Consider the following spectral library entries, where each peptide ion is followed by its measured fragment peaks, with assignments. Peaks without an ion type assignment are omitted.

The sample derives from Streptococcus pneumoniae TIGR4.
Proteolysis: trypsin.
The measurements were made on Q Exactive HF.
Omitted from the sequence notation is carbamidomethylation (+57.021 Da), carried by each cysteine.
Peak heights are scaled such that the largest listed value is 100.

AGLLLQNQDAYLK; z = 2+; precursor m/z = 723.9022
136.0752 : 16% "imm(Y)";
147.1123 : 12% "y1";
242.1500 : 100% "b3";
327.2400 : 28% "a4";
355.2340 : 27% "b4";
494.2965 : 23% "y4";
609.3149 : 16% "y5";
851.4130 : 29% "y7"
Assignment confidence: confident, 99%

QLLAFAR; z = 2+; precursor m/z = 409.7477
86.0967 : 100% "imm(L/I)";
175.1196 : 51% "y1";
214.1584 : 26% "a2";
224.1359 : 27% "b2-H2O";
393.2225 : 39% "y3";
464.2664 : 57% "y4";
577.3474 : 45% "y5"
Assignment confidence: confident, 99%